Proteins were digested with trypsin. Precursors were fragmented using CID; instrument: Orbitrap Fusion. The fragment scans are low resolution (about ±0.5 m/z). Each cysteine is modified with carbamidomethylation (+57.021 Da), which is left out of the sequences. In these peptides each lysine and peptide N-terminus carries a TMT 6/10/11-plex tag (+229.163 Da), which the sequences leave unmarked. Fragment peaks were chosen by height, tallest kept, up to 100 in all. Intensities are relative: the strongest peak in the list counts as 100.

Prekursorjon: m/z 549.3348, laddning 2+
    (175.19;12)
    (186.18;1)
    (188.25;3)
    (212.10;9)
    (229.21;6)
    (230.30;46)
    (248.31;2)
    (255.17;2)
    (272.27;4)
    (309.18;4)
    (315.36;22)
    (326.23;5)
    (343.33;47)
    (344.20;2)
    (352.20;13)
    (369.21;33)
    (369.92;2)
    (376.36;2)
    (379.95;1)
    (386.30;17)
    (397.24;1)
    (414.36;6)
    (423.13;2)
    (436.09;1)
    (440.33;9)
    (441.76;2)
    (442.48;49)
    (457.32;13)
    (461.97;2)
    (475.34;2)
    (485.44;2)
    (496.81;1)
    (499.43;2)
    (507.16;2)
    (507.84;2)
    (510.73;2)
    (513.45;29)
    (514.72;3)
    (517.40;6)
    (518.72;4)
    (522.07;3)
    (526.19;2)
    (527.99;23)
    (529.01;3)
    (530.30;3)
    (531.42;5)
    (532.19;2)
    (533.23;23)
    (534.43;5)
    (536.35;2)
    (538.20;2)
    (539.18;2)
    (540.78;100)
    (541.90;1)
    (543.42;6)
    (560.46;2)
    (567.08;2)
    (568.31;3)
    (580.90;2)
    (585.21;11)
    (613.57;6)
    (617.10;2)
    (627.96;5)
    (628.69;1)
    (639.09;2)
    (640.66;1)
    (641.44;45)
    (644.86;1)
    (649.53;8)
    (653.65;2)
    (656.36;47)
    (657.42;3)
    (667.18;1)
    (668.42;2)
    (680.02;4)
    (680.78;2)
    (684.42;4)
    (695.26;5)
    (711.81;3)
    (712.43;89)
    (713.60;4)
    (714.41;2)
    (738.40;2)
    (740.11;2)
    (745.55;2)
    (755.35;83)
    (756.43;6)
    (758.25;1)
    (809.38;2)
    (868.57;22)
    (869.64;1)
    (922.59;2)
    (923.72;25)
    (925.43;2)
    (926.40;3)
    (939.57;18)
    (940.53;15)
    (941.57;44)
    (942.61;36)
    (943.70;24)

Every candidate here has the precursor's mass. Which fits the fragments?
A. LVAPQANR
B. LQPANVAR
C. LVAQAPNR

The answer is C.

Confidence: 0.99
Fragment annotation:
| m/z | ion |
|---|---|
| 175.19 | y1 |
| 386.30 | y3 |
| 457.32 | y4 |
| 229.21 | y4²⁺ |
| 656.36 | y6 |
| 755.35 | y7 |
| 343.33 | b1 |
| 442.48 | b2 |
| 513.45 | b3 |
| 641.44 | b4 |
| 712.43 | b5 |
| 923.72 | b7 |
| 272.27 | y2-NH3 |
| 369.21 | y3-NH3 |
| 440.33 | y4-NH3 |
| 568.31 | y5-NH3 |
| 315.36 | a1 |
| 414.36 | a2 |
| 540.78 | prec-H2O²⁺ |
| 657.42 | y6 isotope |
| 713.60 | b5 isotope |
| 756.43 | y7 isotope |